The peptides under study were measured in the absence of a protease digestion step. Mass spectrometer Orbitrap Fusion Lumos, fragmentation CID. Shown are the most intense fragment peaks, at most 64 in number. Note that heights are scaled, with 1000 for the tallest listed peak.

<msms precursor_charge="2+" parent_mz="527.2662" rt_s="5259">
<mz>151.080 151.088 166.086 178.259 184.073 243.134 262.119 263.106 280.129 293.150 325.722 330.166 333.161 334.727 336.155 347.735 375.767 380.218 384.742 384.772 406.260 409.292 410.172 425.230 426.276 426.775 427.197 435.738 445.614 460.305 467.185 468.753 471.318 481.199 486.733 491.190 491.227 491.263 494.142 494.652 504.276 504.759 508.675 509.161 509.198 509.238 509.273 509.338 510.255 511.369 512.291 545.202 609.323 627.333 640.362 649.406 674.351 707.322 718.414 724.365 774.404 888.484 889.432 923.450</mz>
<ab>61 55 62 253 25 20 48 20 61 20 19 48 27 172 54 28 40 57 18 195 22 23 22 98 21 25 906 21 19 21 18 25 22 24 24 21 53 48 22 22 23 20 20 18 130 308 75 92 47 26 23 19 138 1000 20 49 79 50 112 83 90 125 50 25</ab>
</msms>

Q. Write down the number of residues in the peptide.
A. Residues: 9.

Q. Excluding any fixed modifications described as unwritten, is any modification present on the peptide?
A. No modifications to list.

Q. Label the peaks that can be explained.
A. y1 (166.086); b2 (243.134); y2-H2O (262.119); y2-NH3 (263.106); y2 (280.129); b3 (330.166); y3-NH3 (410.172); y3 (427.197); b6-H2O (609.323); b6 (627.333); y6 (724.365); b7 (774.404)

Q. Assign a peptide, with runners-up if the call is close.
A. LESPSIFNF
Match probability: 99%
Other possibilities: nothing close

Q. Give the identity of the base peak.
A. m/z 627.333 is b6: the first 6 residues (LESPSI), charge 1+.

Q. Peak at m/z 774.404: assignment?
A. That peak, m/z 774.404, is b7: the first 7 residues (LESPSIF), charge 1+.

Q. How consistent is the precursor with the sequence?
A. The calculated m/z comes out at 527.2662, for an error of 0.0 ppm.

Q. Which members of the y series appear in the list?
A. y1, y2, y3 and y6.